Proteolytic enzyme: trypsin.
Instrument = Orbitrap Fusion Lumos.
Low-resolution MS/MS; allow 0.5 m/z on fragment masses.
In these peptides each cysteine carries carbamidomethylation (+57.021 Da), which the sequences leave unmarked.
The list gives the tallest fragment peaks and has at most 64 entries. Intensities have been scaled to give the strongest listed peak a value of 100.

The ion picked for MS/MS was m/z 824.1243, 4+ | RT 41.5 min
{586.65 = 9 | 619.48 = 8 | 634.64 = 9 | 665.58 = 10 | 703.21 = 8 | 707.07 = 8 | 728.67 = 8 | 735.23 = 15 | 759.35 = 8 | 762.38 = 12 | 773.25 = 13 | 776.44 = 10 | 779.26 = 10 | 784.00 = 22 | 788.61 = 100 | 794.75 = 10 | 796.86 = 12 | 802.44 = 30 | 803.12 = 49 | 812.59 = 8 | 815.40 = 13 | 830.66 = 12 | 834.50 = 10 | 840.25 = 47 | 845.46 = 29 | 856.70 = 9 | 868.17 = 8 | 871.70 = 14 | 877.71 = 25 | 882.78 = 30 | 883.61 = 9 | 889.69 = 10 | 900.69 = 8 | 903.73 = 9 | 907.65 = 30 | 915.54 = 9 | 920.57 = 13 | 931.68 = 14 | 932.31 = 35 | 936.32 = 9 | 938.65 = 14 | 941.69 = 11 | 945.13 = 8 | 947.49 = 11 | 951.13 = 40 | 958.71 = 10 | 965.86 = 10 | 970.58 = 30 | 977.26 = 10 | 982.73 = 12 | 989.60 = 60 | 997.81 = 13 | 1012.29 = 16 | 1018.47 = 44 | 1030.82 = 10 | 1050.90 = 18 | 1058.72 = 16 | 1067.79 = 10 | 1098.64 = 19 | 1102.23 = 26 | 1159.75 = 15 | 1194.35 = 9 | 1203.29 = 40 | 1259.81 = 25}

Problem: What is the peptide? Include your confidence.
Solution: SGPSGDFQLSDSSQSGPSGERCPKPEGSGVSGR
Probability: 99%

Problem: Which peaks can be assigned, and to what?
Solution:
619.48: y7
845.46: y9
830.66: y16(2+)
907.65: y18(2+)
951.13: y19(2+)
1058.72: y21(2+)
1102.23: y22(2+)
1159.75: y23(2+)
1203.29: y24(2+)
1259.81: y25(2+)
840.25: y25(3+)
882.78: y26(3+)
1018.47: y30(3+)
776.44: b8

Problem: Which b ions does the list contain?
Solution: b8.

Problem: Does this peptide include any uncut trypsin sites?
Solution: The sequence shows 1: after R21.

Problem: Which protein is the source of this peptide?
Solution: Mitochondrial antiviral-signaling protein (MAVS, A0A6J0UNL2), residues 604 to 636.